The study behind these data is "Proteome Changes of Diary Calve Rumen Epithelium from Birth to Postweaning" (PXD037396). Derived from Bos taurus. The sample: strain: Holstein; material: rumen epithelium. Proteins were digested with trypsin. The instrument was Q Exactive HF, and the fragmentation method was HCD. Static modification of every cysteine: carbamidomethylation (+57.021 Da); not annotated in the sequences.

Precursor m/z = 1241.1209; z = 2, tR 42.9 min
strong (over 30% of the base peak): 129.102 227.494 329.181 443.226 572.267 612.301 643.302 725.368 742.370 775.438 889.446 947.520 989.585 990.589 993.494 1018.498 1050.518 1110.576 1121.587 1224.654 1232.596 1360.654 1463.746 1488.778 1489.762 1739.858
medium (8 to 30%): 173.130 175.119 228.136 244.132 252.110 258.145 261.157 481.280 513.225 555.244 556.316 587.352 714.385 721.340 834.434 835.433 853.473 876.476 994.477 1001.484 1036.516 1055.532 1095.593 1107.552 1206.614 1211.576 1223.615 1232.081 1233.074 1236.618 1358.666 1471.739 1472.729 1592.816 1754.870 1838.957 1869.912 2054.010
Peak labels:
993.49: y(9)
1121.59: y(10) +K
1236.62: y(11) +D
1463.75: y(13) +NL
1739.86: y(15) +FE
1838.96: y(16) +V
443.23: b(4)
572.27: b(5) +E
643.30: b(6) +A
742.37: b(7) +V
889.45: b(8) +F
1018.50: b(9) +E
1360.65: b(12) +NLD
1050.52: b(19)^2+
555.24: b(5)-NH3
1471.74: b(13)-NH3
714.39: a(7)
1232.60: precursor-NH3^2+
329.18: internal TQV
612.30: internal PGETQV
Peptide call: ADKQEAVFENLDKPGETQVISY [0.90]
Mods: none; Precursor mass error: +8.1 ppm; Bonds covered: 10 of 21; Termini: one end was not made by the enzyme